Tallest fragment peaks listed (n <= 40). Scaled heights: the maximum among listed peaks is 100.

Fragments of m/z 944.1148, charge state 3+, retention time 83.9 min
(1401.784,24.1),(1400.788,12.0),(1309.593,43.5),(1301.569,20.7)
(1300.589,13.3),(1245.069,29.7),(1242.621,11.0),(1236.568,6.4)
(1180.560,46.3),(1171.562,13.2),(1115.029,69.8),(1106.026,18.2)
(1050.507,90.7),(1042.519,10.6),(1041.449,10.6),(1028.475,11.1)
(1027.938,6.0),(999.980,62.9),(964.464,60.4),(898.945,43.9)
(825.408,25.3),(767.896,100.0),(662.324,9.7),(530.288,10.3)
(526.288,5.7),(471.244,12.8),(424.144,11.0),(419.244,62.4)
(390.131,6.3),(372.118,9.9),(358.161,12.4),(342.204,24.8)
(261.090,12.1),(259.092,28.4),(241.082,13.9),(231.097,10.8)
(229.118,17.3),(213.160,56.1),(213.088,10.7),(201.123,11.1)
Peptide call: LVEEMETAMFDFQAEQIRQDLMR (0.99)
Modifications: none; Formula: C121H192N32O40S3; Monoisotopic mass: 2829.3136 Da; Order taken from the database: L1-V2, F12-E15, Q16-R18, Q19-D20, L21-R23
Ion assignments: int VE-CO 201.123, int ET-H2O 213.088, b2 213.160, int VE 229.118, int ET 231.097, int EE-H2O 241.082, int EE 259.092, int EM 261.090, b3 342.204, int VEE 358.161, int EEM 390.131, y3 419.244, b4 471.244, y8(2+) 530.288, y5 662.324, y12(2+) 767.896, y13(2+) 825.408, y14(2+) 898.945, y15(2+) 964.464, y16(2+) 999.980, y17(2+) 1050.507, y18-H2O(2+) 1106.026, y18(2+) 1115.029, y10-NH3 1242.621, y20(2+) 1245.069, y21-H2O(2+) 1300.589, y21(2+) 1309.593

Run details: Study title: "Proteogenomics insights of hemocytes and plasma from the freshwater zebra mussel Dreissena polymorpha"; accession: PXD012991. Origin (species): Dreissena polymorpha. Cleaved with trypsin. Spectra were acquired on Q Exactive.